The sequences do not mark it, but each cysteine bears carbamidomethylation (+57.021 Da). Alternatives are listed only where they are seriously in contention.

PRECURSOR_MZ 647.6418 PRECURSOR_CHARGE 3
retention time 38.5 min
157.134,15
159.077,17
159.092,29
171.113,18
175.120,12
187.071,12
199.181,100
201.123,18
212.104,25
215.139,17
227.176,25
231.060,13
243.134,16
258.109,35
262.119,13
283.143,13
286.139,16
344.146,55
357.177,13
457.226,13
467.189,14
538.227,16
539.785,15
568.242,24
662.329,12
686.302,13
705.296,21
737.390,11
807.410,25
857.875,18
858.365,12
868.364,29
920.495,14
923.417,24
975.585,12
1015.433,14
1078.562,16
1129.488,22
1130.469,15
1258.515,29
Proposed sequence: LLDDLLENFYHSCSSK 99%
Mods: only the fixed ones | Matched intensity: 52% | Bonds covered: 9 of 15 | Observed mass: 1939.904 Da
Labelled peaks:
mz,ion
199.181,a2
215.139,internal-LE-CO
227.176,b2
231.060,internal-DD
243.134,internal-LE
262.119,internal-NF
344.146,y6-H2O^2+
357.177,internal-LEN
457.226,b4
568.242,y5
686.302,y11^2+
705.296,y6
857.875,y14^2+
868.364,y7
1015.433,y8
1129.488,y9
1258.515,y10

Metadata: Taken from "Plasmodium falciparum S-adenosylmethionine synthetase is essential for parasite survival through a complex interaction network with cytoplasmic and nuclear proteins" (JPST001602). Sample details: organism: Plasmodium falciparum; strain: NF54; extract: streptavidin pull-down of biotinylated proteins; method: nanoLC-MS/MS Orbitrap Exploris 480 DDA positive mode. The enzyme used for digestion was trypsin. Spectra were acquired by HCD fragmentation.